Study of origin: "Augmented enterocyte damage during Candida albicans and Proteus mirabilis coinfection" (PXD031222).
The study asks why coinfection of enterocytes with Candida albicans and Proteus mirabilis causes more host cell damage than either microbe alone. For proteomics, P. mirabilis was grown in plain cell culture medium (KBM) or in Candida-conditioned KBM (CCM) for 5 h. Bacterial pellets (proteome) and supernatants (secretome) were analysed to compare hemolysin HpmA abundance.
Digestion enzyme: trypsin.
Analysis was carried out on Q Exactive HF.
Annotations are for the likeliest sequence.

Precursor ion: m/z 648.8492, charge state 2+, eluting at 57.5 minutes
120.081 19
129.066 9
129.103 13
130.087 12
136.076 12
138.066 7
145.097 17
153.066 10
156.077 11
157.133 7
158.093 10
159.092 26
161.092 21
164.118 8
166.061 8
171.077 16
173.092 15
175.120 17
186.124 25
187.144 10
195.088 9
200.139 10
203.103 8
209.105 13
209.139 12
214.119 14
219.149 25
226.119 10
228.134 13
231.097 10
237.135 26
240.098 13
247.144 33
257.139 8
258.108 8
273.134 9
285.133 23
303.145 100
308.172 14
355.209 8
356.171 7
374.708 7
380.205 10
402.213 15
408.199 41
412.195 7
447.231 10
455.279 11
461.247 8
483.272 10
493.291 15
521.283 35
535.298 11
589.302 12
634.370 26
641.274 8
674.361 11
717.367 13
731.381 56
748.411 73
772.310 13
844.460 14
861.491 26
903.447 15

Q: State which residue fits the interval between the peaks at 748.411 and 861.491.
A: Observed difference: 113.080. Matching residue: leucine or isoleucine (L/I). Residue mass: 113.084.

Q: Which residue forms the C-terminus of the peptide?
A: A (alanine).

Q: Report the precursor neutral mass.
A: Computed: 1295.684 Da. Method: (m/z − 1.00728) × 2.

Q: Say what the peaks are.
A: 161.09 y2 | 214.12 b2 | 408.20 b4 | 521.28 b5 | 634.37 b6 | 748.41 b7 | 374.71 b7²⁺ | 861.49 b8 | 731.38 b7-NH3 | 844.46 b8-NH3 | 186.12 a2 | 380.21 a4 | 493.29 a5 | 308.17 internal GHI

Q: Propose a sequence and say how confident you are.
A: NVGHIINISSTAA, probability 99%

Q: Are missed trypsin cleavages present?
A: There are none.

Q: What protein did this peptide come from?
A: NADP-dependent L-serine/L-allo-threonine dehydrogenase (ydfG, B4EVX9, Proteus mirabilis), residues 125 to 137.